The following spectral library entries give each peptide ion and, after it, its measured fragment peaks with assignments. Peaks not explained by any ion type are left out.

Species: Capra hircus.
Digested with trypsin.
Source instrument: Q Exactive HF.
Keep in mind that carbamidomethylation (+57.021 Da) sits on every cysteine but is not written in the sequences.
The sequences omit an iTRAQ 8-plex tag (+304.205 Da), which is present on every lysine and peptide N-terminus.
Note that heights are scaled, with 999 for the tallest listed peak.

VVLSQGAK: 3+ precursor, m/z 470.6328
404.277 999 (b1)
503.346 775 (b2)
451.314 321 (y1)
579.372 263 (y3)
101.071 198 (imm. Q)
305.208 192 (intact tag)
616.430 160 (b3)
522.352 105 (y2)
376.282 103 (a1)
216.098 85 (internal-SQ)
475.351 77 (a2)
685.450 76 (b4-H2O)
690.404 71 (y4-NH3)
129.066 32 (internal-GA)
588.438 29 (a3)
273.120 28 (internal-SQG)
703.464 24 (b4)
213.160 24 (internal-VL)
185.165 23 (internal-VL-CO)
226.161 21 (y1 2+)
186.087 20 (internal-QG)
386.203 15 (internal-LSQG)
198.088 14 (internal-SQ-H2O)
Estimated confidence: 0.99

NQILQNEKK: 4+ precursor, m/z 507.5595
547.309 999 (b2)
419.251 668 (b1)
451.314 381 (y1)
101.071 329 (imm. Q)
660.395 250 (b3)
519.315 183 (a2)
563.851 124 (y4 2+)
619.372 85 (y5-NH3 2+)
442.316 82 (y2 2+)
632.402 73 (a3)
530.286 69 (b2-NH3)
773.486 62 (b4)
627.882 60 (y5 2+)
684.423 56 (y6 2+)
391.259 54 (a1)
Estimated confidence: 0.90

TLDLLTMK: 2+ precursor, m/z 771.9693
634.370 999 (b3)
747.458 407 (b4)
451.315 387 (y1)
860.534 313 (b5)
683.404 268 (y3)
406.259 218 (b1)
582.355 186 (y2)
943.570 167 (b6-H2O)
519.346 111 (b2)
909.570 110 (y5)
796.491 98 (y4)
729.442 95 (b4-H2O)
616.357 92 (b3-H2O)
Estimated confidence: 0.99